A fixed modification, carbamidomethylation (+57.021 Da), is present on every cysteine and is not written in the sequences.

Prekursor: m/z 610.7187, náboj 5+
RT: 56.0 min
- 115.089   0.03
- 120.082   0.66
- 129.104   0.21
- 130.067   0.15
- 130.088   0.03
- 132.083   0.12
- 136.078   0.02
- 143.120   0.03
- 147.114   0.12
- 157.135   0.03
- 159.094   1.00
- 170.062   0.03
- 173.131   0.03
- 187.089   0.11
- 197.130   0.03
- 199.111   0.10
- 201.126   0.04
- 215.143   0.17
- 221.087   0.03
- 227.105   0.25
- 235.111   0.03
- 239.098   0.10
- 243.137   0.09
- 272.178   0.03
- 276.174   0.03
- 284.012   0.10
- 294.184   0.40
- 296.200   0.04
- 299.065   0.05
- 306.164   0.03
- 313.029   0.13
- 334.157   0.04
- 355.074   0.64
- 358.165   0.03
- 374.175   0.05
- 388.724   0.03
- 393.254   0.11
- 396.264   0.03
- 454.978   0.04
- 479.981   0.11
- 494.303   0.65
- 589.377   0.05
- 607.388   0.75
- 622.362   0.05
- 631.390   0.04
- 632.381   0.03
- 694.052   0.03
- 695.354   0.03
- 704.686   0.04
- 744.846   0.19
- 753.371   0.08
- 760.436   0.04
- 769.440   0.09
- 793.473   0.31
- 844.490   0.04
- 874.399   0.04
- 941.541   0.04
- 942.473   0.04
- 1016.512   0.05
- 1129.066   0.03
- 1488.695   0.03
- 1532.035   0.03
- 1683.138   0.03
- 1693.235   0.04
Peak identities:
mz,ion
159.094,imm. W
607.388,y5
120.082,imm. F
494.303,y4
294.184,y2
793.473,y6
227.105,int PE
129.104,y1-H2O
744.846,b12^2+
215.143,a2
147.114,y1
393.254,y3
199.111,int PE-CO
243.137,b2
622.362,int PKGIPE
589.377,y5-H2O
374.175,int PEF
942.473,b16^2+
334.157,int FW
201.126,int TV
197.130,y3^2+
1488.695,b12
130.088,y1-NH3
388.724,y6-NH3^2+
1129.066,b19^2+
276.174,y2-H2O
173.131,int TV-CO
306.164,int FW-CO
396.264,int PKGI
358.165,b3
Sequence: IEDEKKDEEKEDPKGIPEFWLTVFK - 0.90
Modifications: none | Formula: C140H213N31O45 | Calculated mass: 3048.5332 Da | Cleavages seen: 10 of 24 | Measured neutral mass: 3048.557 Da | Order taken from the database: I1-E2, E4-D12, P13-I16, P17-F19

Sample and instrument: In terms of species, the sample is from Homo sapiens. Digestion: trypsin. Acquired with HCD fragmentation.